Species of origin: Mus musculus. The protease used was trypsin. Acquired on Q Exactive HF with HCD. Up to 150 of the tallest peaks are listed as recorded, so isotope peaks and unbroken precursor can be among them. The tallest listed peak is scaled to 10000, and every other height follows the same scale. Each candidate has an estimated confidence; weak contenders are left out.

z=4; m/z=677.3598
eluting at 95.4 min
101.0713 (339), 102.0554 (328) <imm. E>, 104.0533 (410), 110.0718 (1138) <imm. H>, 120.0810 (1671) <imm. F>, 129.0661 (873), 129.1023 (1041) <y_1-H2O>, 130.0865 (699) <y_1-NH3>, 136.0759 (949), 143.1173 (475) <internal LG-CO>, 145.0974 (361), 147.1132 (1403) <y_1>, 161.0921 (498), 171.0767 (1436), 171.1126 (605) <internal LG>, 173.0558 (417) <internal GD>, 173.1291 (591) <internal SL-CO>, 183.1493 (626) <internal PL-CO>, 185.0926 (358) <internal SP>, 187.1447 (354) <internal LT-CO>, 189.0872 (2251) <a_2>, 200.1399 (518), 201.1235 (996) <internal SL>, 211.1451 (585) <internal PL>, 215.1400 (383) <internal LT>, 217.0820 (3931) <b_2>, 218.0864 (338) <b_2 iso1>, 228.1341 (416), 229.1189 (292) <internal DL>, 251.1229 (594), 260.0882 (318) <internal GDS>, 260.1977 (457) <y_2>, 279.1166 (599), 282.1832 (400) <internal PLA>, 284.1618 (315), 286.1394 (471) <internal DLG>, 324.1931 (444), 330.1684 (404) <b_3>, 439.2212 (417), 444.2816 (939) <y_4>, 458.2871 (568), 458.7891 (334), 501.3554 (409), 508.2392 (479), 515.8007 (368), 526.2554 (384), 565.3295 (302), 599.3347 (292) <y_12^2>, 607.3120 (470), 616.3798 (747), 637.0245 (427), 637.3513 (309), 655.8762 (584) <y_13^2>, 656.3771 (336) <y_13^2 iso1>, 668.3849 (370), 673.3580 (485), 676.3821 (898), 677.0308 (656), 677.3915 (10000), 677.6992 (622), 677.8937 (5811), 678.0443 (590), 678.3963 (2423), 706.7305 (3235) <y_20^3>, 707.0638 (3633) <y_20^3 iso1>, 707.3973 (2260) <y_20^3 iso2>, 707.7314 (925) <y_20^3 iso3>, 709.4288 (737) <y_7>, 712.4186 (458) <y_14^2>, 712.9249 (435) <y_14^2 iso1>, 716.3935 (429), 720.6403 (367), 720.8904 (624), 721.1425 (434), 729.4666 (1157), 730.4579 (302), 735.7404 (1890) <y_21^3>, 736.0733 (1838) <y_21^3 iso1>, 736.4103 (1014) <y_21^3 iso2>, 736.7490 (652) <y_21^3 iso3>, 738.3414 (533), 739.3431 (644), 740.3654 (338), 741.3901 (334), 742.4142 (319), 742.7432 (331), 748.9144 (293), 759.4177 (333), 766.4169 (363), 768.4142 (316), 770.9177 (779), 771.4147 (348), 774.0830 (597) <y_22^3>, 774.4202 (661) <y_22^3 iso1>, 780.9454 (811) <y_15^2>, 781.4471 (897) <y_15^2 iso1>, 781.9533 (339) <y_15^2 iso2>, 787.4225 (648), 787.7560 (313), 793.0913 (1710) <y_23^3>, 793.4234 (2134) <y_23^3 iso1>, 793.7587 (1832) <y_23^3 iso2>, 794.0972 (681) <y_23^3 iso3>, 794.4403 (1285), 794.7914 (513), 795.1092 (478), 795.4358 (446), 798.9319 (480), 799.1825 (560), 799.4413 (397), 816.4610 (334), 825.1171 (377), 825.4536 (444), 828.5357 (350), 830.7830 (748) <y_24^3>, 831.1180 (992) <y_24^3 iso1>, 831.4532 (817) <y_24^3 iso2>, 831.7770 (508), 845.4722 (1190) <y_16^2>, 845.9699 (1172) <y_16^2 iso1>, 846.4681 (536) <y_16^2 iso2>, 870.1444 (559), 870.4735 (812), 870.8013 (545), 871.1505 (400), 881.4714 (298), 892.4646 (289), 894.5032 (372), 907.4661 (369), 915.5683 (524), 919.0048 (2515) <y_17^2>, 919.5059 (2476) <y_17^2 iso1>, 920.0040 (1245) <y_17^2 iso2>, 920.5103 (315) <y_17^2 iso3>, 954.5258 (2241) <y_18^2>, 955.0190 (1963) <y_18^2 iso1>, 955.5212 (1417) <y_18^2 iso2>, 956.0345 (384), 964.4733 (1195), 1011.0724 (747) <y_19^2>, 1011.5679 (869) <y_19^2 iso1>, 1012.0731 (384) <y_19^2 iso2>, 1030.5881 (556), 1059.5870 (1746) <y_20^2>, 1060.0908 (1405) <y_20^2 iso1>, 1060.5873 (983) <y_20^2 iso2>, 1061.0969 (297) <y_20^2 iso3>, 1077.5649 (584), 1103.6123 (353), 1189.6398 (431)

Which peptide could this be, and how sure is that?
TDLGDSPLAFEHILTRGSSPPAPSLK - 99%

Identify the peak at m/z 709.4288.
The peak at m/z 709.4288 is the ion y_7, which here means the last 7 residues (PPAPSLK), charge 1+.

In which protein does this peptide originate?
Sortilin-related receptor (Sorl1, O88307), residues 1825 to 1850.

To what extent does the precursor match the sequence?
The mass error is +2.8 ppm, as the calculated m/z is 677.3579.